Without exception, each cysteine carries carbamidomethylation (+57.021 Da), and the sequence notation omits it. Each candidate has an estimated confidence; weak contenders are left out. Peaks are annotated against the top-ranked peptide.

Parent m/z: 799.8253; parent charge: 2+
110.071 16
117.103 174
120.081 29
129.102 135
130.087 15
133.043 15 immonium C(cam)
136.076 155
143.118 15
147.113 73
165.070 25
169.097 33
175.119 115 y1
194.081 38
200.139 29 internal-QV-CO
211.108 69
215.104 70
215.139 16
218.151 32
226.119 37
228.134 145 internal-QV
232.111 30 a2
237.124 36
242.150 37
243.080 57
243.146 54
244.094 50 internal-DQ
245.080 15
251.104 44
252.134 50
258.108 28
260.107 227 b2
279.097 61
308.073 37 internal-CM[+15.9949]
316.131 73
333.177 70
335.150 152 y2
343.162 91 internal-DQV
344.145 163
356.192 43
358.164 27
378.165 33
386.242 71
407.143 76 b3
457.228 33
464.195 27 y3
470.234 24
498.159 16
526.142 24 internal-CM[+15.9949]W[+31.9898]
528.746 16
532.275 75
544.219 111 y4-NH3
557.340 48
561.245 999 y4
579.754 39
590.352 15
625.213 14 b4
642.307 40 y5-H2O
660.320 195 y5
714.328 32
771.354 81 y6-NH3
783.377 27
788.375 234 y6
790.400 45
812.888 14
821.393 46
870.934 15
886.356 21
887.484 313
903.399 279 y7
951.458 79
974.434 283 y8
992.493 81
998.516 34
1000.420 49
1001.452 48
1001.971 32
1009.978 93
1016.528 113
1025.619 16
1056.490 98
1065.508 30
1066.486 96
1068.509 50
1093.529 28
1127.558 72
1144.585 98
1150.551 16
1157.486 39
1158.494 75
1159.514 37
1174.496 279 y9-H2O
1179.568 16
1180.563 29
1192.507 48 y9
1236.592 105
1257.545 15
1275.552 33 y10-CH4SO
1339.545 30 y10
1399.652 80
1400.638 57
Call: VCM[+15.9949]W[+31.9898]ADQVPECR
ID confidence: highly likely
Elemental formula: C64H99N19O23S3
Monoisotopic mass: 1597.6323 Da
Matched intensity: 47%
Backbone bonds with an ion: 10 of 11
Measured neutral mass: 1597.636 Da
Order not shown by the fragments: V1-C2

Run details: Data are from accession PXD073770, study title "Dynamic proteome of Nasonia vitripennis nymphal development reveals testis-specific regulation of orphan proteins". The sample analysed here came from Nasonia vitripennis. Proteins were cut into peptides with trypsin. Which instrument? Q Exactive HF.